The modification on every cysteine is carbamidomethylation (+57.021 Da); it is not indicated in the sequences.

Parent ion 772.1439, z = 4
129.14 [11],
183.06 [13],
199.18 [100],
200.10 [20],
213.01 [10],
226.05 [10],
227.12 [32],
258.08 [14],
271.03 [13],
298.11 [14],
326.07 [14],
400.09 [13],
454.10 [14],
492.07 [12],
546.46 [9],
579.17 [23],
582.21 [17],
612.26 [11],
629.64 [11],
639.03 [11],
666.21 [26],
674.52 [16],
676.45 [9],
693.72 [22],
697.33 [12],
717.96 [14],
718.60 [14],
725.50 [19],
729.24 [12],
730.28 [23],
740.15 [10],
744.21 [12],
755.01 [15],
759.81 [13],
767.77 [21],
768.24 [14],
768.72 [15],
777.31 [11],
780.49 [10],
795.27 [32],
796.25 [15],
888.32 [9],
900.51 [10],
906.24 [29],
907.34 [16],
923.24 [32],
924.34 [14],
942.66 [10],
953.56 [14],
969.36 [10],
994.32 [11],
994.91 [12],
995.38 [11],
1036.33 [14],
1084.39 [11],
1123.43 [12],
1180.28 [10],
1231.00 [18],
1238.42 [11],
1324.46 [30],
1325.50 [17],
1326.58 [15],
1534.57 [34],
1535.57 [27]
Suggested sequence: IIAAQETENKPDIKPISNSLQESSSEEK - 99%
Mods: none | Elemental formula: C130H217N35O51 | Bonds covered: 16 of 27 | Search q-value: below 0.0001 | From protein: Peptidase M50 (Tery_0417, Q119E4) | Residues: 87-114 | Species: Trichodesmium erythraeum | Precursor neutral mass: 3084.546 Da | Order not shown by the fragments: A4-E6, N9-K10, P11-D12, I13-K14, P15-I16, S17-N18, S25-K28
What each peak is: 199.18 (a2) | 227.12 (b2) | 258.08 (y2-H2O) | 298.11 (b3) | 492.07 (y4) | 579.17 (y5) | 666.21 (y6) | 744.21 (y20^3+) | 777.31 (y7-H2O) | 795.27 (y7) | 796.25 (y7 M+1) | 888.32 (y16^2+) | 906.24 (y8-NH3) | 907.34 (y8-NH3 M+1) | 923.24 (y8) | 924.34 (y8 M+1) | 994.91 (y18^2+) | 1036.33 (y9) | 1123.43 (y10) | 1180.28 (y21^2+) | 1231.00 (y22^2+) | 1324.46 (y12) | 1325.50 (y12 M+1) | 1534.57 (y14) | 1535.57 (y14 M+1)

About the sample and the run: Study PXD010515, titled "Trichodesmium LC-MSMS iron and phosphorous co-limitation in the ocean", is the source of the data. Sampled organism(s): Trichodesmium erythraeum IMS101. Sample details: strain: IMS101. Digested with trypsin. Instrument: Orbitrap Fusion. Fragment masses are of low resolution, good to about 0.5 m/z.